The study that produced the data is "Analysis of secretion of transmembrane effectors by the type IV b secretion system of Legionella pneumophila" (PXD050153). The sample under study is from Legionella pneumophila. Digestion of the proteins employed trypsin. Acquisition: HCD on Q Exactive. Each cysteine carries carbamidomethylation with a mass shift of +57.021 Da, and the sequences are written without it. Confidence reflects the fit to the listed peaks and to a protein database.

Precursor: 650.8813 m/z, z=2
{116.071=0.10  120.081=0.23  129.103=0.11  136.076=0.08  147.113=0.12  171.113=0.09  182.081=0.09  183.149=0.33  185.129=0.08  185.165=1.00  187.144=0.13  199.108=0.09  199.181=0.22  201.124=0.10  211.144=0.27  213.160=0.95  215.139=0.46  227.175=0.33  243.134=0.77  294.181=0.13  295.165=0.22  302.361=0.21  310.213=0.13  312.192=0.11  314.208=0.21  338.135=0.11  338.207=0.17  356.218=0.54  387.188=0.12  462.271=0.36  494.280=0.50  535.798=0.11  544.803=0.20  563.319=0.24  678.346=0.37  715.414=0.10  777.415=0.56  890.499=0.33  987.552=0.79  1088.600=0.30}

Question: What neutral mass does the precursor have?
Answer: 1299.748 Da [(m/z − 1.00728) × 2].

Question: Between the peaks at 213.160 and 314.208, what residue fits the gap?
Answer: For a gap of 101.048, the match is threonine (T), with residue mass 101.048.

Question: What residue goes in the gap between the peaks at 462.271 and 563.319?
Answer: The distance between the peaks is 101.048, which fits the residue mass of threonine (T), 101.048.

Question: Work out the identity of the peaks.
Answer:
147.113 y1
294.181 y2
462.271 y4
563.319 y5
678.346 y6
777.415 y7
890.499 y8
987.552 y9
494.280 y9++
1088.600 y10
544.803 y10++
213.160 b2
314.208 b3
129.103 y1-H2O
535.798 y10-H2O++
185.165 a2
171.113 int. TP-CO
183.149 int. PL-CO
187.144 int. IT-CO
199.108 int. TP
211.144 int. PL
215.139 int. IT
310.213 int. PLV
312.192 int. ITP
120.081 imm. F

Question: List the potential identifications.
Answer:
1. VITPLVDTPAFK | high

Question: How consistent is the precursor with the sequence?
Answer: m/z calculated: 650.8792. Resulting error: +3.2 ppm.

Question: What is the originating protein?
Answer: S41 family peptidase (JBJ86_08450, A0A130SFW9), residues 120 to 131 (other genes whose proteins hold it: 4).